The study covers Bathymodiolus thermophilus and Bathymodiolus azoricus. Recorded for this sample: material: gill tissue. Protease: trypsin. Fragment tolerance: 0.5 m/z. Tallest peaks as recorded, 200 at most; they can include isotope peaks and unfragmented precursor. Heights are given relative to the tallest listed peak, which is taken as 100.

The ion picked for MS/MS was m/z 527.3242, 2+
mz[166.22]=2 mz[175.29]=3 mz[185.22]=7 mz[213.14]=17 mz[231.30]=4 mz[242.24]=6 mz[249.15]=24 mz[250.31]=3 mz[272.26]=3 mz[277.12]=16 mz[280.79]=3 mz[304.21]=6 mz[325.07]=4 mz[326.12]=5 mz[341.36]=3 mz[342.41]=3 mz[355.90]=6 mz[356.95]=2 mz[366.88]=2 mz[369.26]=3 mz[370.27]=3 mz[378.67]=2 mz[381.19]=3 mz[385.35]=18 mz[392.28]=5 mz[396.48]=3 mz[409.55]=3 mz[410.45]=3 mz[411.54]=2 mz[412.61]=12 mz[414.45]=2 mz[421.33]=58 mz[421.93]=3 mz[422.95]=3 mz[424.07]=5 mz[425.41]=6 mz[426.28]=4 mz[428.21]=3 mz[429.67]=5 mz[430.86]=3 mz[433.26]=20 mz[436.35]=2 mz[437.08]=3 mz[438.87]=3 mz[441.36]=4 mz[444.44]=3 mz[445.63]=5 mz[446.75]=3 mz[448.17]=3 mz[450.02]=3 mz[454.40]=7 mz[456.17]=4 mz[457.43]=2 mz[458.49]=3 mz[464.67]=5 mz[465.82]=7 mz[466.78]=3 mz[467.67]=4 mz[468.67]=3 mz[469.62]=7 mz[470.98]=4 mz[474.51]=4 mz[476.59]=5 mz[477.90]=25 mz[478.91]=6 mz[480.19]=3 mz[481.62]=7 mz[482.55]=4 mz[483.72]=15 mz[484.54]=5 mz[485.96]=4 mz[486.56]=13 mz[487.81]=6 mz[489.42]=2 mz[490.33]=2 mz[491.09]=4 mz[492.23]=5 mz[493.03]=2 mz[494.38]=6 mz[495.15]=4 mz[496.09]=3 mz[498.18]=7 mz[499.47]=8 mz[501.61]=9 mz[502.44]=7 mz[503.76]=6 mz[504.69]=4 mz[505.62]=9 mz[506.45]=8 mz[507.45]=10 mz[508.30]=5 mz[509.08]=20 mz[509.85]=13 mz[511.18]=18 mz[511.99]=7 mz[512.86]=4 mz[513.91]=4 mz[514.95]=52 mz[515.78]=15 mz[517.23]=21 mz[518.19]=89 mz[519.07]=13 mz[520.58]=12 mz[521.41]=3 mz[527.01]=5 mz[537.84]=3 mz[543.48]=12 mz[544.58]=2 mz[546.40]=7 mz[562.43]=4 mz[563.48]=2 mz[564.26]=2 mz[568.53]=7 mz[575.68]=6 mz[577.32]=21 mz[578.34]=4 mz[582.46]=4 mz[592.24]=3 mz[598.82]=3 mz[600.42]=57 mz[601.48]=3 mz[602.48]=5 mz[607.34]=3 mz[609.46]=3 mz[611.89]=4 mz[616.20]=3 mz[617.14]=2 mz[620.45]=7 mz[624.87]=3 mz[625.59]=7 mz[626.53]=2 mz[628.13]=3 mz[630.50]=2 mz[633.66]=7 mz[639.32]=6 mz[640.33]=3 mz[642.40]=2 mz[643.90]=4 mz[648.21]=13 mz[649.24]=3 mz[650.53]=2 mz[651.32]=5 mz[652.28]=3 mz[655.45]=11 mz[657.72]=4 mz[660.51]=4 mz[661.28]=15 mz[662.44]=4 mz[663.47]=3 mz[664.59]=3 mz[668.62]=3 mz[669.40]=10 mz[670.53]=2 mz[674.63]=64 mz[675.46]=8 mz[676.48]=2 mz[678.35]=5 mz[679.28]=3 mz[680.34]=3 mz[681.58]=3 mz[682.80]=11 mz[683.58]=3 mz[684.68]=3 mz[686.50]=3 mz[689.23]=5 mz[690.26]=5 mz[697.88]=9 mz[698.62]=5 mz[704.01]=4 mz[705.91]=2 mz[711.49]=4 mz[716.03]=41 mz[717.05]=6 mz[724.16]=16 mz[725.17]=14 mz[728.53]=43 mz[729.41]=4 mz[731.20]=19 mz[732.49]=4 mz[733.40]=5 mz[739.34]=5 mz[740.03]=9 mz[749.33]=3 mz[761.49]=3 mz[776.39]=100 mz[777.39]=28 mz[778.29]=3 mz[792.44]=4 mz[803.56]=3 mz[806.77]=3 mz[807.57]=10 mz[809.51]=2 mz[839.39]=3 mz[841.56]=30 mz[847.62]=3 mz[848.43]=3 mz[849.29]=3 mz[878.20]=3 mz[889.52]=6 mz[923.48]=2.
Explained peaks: 385.35 (y3) | 486.56 (y4) | 543.48 (y5) | 600.42 (y6) | 728.53 (y7) | 841.56 (y8) | 421.33 (y8++) | 213.14 (b2) | 454.40 (b4) | 669.40 (b7) | 518.19 (precursor-H2O++) | 544.58 (y5 isotope) | 601.48 (y6 isotope) | 670.53 (b7 isotope) | 729.41 (y7 isotope)
Candidate peptides:
#1 LVIQGGTPLR (99%)
Mods: none | Chemical formula: C47H84N14O13 | Intensity explained: 22% | Residues the ladder does not order: L1-V2, P8-R10